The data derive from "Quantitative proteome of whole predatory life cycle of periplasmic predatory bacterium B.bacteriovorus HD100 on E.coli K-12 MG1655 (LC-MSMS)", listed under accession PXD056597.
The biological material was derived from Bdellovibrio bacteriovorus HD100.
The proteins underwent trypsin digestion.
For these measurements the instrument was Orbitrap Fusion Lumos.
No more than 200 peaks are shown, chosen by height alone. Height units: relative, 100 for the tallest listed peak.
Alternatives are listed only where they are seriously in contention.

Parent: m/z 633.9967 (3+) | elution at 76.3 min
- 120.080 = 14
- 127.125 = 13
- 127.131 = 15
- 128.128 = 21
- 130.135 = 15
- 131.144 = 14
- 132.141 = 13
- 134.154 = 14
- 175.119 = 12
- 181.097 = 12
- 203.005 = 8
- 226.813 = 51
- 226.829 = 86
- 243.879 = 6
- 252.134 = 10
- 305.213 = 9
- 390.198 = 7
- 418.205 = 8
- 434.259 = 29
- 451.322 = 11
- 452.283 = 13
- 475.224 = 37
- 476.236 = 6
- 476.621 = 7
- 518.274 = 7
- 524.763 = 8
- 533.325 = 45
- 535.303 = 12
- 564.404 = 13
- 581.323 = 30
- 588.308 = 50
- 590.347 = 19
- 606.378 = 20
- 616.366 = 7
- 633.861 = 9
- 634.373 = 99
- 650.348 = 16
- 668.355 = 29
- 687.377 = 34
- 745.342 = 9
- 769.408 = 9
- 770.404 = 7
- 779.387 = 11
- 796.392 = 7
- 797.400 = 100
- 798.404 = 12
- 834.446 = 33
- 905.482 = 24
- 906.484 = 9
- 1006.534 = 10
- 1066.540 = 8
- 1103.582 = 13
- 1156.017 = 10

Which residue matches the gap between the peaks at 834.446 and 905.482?
The difference is 71.036, which corresponds to alanine (A), residue mass 71.037.

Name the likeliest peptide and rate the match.
(+304.21)-FESEPTAFVLGNER [secure, 99%]

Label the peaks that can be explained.
- y1+, 175.119
- y3+, 418.205
- y4+, 475.224
- y5+, 588.308
- y6+, 687.377
- y7+, 834.446
- y8+, 905.482
- y9+, 1006.534
- y10+, 1103.582
- b1+, 452.283
- b2+, 581.323
- b3+, 668.355
- b4+, 797.400
- b7+, 1066.540
- b3-H2O+, 650.348
- b4-H2O+, 779.387
- a4+, 769.408
- imm(F), 120.080
- cleaved tag, 305.213
- reporter ion, 127.125
- reporter ion, 127.131
- reporter ion, 128.128
- reporter ion, 130.135
- reporter ion, 131.144
- reporter ion, 132.141
- reporter ion, 134.154
- b4+ isotope, 798.404
- y8+ isotope, 906.484

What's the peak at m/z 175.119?
m/z 175.119 is identified as y1+, representing the last residue (R), charge 1+.

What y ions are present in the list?
y1, y3, y4, y5, y6, y7, y8, y9 and y10.

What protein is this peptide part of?
Putative tRNA/rRNA methyltransferase (trmH, Q6MMA4), residues 199 to 212.

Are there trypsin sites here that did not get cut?
No missed sites.